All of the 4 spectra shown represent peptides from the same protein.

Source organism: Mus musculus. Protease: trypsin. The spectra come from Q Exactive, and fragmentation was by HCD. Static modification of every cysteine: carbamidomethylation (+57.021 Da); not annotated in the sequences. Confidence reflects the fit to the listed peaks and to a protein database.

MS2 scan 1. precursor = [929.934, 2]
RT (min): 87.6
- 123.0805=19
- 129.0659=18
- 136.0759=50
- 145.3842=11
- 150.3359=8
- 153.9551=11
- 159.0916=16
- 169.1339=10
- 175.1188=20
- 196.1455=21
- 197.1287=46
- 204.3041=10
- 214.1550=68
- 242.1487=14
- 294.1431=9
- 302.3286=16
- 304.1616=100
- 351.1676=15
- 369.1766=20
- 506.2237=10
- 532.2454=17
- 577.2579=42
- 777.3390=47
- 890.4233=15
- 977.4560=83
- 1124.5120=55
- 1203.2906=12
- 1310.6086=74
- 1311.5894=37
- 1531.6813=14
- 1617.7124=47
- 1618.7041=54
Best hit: QISGYWFSIAEASDER [0.99]
Annotation:
136.0759 immonium Y
159.0916 immonium W
175.1188 y1
214.1550 a2
242.1487 b2
304.1616 y2
369.1766 b4-17
506.2237 y4
532.2454 b5-17
577.2579 y5
777.3390 y7
890.4233 y8
977.4560 y9
1124.5120 y10
1310.6086 y11
1617.7124 y14
1618.7041 y14 13C

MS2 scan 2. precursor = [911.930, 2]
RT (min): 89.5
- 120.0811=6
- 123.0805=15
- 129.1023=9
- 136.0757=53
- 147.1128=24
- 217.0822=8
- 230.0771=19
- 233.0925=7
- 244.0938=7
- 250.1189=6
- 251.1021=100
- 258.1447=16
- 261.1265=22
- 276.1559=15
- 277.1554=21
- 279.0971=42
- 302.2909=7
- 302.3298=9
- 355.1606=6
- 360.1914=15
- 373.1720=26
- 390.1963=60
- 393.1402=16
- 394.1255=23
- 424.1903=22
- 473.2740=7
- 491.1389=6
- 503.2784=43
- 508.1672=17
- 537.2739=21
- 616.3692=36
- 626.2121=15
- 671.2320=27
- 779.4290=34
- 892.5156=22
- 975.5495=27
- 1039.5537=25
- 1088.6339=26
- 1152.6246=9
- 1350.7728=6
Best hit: DYDNYIM[Oxidation]IYLINEK [0.99]
Annotation:
129.1023 y1-18
136.0757 immonium Y
147.1128 y1
230.0771 DN internal
244.0938 NE internal
251.1021 a2
258.1447 y2-18
261.1265 IM[Oxidation] internal
276.1559 y2
277.1554 YI internal
279.0971 b2
373.1720 y3-17
390.1963 y3
393.1402 YDN internal
394.1255 b3
424.1903 YIM[Oxidation] internal
491.1389 b4-17
503.2784 y4
508.1672 b4
537.2739 YIM[Oxidation]I internal
616.3692 y5
671.2320 b5
779.4290 y6
892.5156 y7
975.5495 y8-64
1039.5537 y8
1088.6339 y9-64
1152.6246 y9

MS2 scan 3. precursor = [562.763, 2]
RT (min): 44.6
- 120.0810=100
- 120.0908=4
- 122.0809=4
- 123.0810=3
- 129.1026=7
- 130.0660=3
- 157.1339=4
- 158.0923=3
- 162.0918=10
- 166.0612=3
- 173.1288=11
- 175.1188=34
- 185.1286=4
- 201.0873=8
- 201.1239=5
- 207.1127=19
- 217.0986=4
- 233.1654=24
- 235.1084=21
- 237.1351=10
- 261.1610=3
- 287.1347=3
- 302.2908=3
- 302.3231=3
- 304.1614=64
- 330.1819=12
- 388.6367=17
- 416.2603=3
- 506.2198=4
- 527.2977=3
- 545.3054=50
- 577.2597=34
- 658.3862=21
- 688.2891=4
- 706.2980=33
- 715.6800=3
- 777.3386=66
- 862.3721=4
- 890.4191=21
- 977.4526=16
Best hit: FSIAEASDER [0.99]
Annotation:
120.0810 immonium F
157.1339 IA-28 internal
158.0923 y1-17
173.1288 SI-28 internal
175.1188 y1
185.1286 IA internal
201.0873 AE internal
201.1239 SI internal
207.1127 a2
217.0986 b2-18
235.1084 b2
287.1347 y2-17
304.1614 y2
330.1819 b3-18
506.2198 y4
577.2597 y5
688.2891 y6-18
706.2980 y6
777.3386 y7
890.4191 y8
977.4526 y9

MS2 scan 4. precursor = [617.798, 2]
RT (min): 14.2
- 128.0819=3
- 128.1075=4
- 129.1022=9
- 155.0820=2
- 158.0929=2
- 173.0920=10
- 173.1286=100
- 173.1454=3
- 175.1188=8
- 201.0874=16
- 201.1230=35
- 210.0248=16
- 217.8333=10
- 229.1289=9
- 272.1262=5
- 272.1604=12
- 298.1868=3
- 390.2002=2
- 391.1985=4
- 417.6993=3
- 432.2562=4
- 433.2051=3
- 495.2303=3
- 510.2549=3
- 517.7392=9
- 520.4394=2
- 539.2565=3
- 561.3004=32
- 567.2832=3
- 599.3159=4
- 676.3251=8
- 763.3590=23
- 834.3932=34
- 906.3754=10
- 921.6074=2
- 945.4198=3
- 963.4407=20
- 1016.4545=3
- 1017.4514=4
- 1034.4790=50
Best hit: SIAEASDEREK [0.99]
Annotation:
129.1022 y1-18
173.0920 AE-28 internal
173.1286 a2
201.0874 AE internal
201.1230 b2
272.1262 AEA internal
272.1604 b3
417.6993 y7(2+)
432.2562 y3
517.7392 y9(2+)
561.3004 y4
676.3251 y5
763.3590 y6
834.3932 y7
945.4198 y8-18
963.4407 y8
1016.4545 y9-18
1017.4514 y9-17
1034.4790 y9

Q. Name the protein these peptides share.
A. Major urinary protein 21 (Mup21, Q80YX8).

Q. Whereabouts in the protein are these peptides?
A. QISGYWFSIAEASDER (33-48), FSIAEASDER (39-48), SIAEASDEREK (40-50), DYDNYIMIYLINEK (115-128).

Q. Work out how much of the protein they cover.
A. A total of 32 of 181 residues (18%).